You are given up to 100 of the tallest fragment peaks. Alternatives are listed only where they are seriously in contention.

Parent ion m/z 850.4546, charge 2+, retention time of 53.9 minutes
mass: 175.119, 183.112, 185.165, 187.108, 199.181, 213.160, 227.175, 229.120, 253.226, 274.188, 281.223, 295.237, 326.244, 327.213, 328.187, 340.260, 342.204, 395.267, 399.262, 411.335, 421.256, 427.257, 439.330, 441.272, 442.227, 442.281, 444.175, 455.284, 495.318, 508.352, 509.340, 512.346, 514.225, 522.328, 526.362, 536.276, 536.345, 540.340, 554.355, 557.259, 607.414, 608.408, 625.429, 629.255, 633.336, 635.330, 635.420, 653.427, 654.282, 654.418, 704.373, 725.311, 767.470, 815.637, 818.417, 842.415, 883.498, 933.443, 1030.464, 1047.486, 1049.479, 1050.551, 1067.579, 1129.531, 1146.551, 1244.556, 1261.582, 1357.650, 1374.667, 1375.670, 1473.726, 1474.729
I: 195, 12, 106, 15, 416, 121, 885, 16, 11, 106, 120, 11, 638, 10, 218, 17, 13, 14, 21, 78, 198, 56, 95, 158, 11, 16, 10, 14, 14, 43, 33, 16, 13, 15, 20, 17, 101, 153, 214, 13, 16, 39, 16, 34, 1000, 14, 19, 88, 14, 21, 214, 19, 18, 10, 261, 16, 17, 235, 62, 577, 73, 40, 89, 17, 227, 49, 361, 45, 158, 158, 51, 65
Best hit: ILVLDVNDNAPDFVR, 99%
Mods: none
Error: +0.3 ppm
Matched intensity: 90%
Cleavages seen: 12 of 14
Protein's organism: Homo sapiens
Order not fixed by the main ion series: P11-D12
Annotation:
* 633.336 = y(5)
* 227.175 = b(2)
* 326.244 = b(3)
* 1047.486 = y(9)
* 199.181 = a(2)
* 1261.582 = y(11)
* 818.417 = y(7)
* 933.443 = y(8)
* 1146.551 = y(10)
* 328.187 = VLD internal
* 554.355 = b(5)
* 704.373 = y(6)
* 421.256 = y(3)
* 175.119 = y(1)
* 1375.670 = y(12) M+1
* 1374.667 = y(12)
* 441.272 = LVLD internal
* 213.160 = LV internal
* 185.165 = LV-28 internal
* 274.188 = y(2)
* 536.345 = b(5)-18
* 439.330 = b(4)
* 1067.579 = b(10)
* 653.427 = b(6)
* 411.335 = a(4)
* 1474.729 = y(13) M+1
* 1030.464 = y(9)-17
* 427.257 = VLDV internal
* 1473.726 = y(13)
* 1244.556 = y(11)-17
* 1357.650 = y(12)-17
* 1050.551 = b(10)-17
* 526.362 = a(5)
* 635.420 = b(6)-18
* 767.470 = b(7)
* 1129.531 = y(10)-17
* 625.429 = a(6)
* 229.120 = LD internal
* 442.227 = LDVN internal
* 444.175 = DVND internal

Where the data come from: The sample is from Homo sapiens. Proteolysis was carried out with trypsin. The technique used to fragment the peptides was HCD.